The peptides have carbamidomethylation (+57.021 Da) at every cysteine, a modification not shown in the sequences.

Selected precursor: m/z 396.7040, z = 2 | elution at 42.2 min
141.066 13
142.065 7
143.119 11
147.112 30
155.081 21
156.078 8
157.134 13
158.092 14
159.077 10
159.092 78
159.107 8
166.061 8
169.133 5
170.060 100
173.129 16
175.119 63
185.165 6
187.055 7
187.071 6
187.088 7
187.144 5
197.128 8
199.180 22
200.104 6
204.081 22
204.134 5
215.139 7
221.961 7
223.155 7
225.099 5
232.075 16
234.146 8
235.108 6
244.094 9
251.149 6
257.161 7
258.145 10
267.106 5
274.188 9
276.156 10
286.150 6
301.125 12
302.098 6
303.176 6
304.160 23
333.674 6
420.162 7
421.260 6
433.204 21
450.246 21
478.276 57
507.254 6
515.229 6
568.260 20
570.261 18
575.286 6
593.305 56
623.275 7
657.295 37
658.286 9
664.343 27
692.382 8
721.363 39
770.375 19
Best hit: AGADGFVR, almost certain
Elemental formula: C34H53N11O11
Calculated monoisotopic mass: 791.3926 Da
Error: +1.1 ppm
Matched intensity: 28%
Bonds covered: 7 of 7
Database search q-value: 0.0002
Protein: Protein HTATIP2 (Htatip2, B0BNF8)
Residues: 99-106
Organism: Rattus norvegicus
Observed mass: 791.393 Da
Stretches of unproven order: none
Fragment ions: {"y1": 175.119, "y4": 478.276, "y5": 593.305, "y7": 721.363, "y6": 664.343, "y1-NH3": 158.092, "int(GAD)": 244.094, "y2": 274.188, "y2-NH3": 257.161, "b3": 200.104, "y3": 421.260}

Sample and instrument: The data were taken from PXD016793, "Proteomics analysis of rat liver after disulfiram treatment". Sample origin: Rattus norvegicus. Recorded for this sample: strain: Sprague-Dawley; material: liver; treatment: disulfiram; dose: 100 mg/kg body weight; medium: standard diet; time: 12 weeks. Proteins were subjected to digestion with trypsin. Fragmentation: HCD; instrument: Q Exactive.